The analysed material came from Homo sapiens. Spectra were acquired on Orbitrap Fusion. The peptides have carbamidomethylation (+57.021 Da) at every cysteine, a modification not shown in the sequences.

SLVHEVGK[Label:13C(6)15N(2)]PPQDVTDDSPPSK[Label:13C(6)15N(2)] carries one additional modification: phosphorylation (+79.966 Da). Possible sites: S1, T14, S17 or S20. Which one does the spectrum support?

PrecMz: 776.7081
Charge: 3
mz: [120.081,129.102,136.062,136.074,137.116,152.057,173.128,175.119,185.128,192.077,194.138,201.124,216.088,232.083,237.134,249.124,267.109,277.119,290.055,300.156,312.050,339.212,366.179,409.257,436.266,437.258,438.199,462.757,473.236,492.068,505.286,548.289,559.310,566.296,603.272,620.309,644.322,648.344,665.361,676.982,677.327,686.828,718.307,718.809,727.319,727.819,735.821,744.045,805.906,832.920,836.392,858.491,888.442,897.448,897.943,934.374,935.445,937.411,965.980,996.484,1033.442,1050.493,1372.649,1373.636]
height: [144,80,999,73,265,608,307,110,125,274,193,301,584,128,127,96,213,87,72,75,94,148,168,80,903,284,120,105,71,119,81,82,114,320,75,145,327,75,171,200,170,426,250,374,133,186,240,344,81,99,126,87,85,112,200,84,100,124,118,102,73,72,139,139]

Putting the modification on S17 matches y5 at 603.272, y6 at 718.307 and b15(2+) at 805.906; putting it on T14 does not. The observation of y3 at 339.212 and y4 at 436.266 is consistent with S17 and inconsistent with S20. A modification at S17 accounts for b2 at 201.124, b4 at 437.258 and b5 at 566.296, whereas one at S1 does not. The location is S17: SLVHEVGK[Label:13C(6)15N(2)]PPQDVTDDS[Phospho]PPSK[Label:13C(6)15N(2)].

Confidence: secure
Marked peaks:
436.27	y4
686.83	y13-H3PO4(2+)
744.05	precursor-H3PO4(3+)
566.30	b5
173.13	a2
201.12	b2
437.26	b4
137.12	y1-H2O
718.31	y6
735.82	y13(2+)
267.11	internal HE
897.94	b17-H3PO4(2+)
676.98	y18(3+)
194.14	internal GK[Label:13C(6)15N(2)]
727.82	y13-NH3(2+) 13C
665.36	b6
677.33	y18(3+) 13C
366.18	internal VHE
339.21	y3
620.31	y6-H3PO4
1373.64	y13-H3PO4 13C
1372.65	y13-H3PO4
727.32	y13-NH3(2+)
237.13	internal VH
836.39	y8-H3PO4
937.41	y17-H2O(2+)
438.20	internal PPQD
965.98	y18-H3PO4(2+)
897.45	y17-H3PO4(2+)
935.45	y9-H3PO4
832.92	y16-H3PO4(2+)
858.49	b8
934.37	y8
548.29	b5-H2O
505.29	y5-H3PO4
805.91	b15(2+)
409.26	a4
603.27	y5
648.34	b12(2+)
1033.44	y9
1050.49	y10-H3PO4